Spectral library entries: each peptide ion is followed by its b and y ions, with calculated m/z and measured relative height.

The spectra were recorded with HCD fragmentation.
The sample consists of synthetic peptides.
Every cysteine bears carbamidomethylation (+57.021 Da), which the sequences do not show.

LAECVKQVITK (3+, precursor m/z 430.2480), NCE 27
147.113	7	y1
185.128	7	b2
248.160	14	y2
314.171	1	b3
358.737	1	y6^2+
361.245	3	y3
408.271	1	y7^2+
415.215	1	b7^2+
460.313	2	y4
464.750	1	b8^2+
474.202	1	b4
488.286	15	y8^2+
552.808	30	y9^2+
573.270	1	b5
588.326	100	y10^2+
716.466	8	y6
829.424	1	b7
928.492	4	b8
975.566	4	y8

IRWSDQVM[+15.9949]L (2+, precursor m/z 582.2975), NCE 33
132.102	5	y1
270.192	8	b2
279.137	41	y2
329.669	2	b5^2+
378.206	3	y3
393.698	15	b6^2+
443.233	6	b7^2+
516.750	1	b8^2+
543.304	5	b4
658.331	49	b5
786.389	100	b6
885.458	70	b7
1032.493	9	b8

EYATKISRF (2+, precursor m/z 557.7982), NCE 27
166.086	17	y1
293.113	19	b2
364.150	18	b3
409.219	33	y3
411.745	58	y7^2+
475.259	35	b8^2+
493.277	42	y8^2+
522.303	100	y4
650.398	39	y5
751.446	50	y6
822.483	59	y7

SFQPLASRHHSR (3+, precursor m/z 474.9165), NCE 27
175.119	1	y1
200.109	1	y3^2+
235.108	7	b2
262.151	1	y2
346.689	1	y5^2+
363.166	3	b3
390.205	1	y6^2+
399.210	1	y3
425.723	2	y7^2+
482.265	3	y8^2+
512.770	1	b9^2+
530.792	100	y9^2+
536.269	1	y4
594.821	37	y10^2+
668.355	1	y11^2+